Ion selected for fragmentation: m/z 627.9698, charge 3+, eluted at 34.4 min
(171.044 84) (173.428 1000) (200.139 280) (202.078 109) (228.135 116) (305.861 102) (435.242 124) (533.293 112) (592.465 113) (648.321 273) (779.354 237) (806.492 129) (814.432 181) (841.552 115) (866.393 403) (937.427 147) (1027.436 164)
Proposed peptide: VKNLTEEMASMDESVAK (confidence 90%)
Theoretical neutral mass: 1880.8860 Da
Explained intensity: 44%
Bonds covered: 6 of 16
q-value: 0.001
Observed mass: 1880.888 Da
Order not shown by the fragments: V1-E7, E13-K17
Peak labels: 533.293 is y5 | 648.321 is y6 | 779.354 is y7 | 866.393 is y8 | 937.427 is y9 | 814.432 is b7 | 200.139 is y2-H2O

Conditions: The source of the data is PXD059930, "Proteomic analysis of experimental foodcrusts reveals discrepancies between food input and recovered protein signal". The protease used was trypsin. Peptides were fragmented with HCD and the spectra were recorded on Orbitrap Fusion.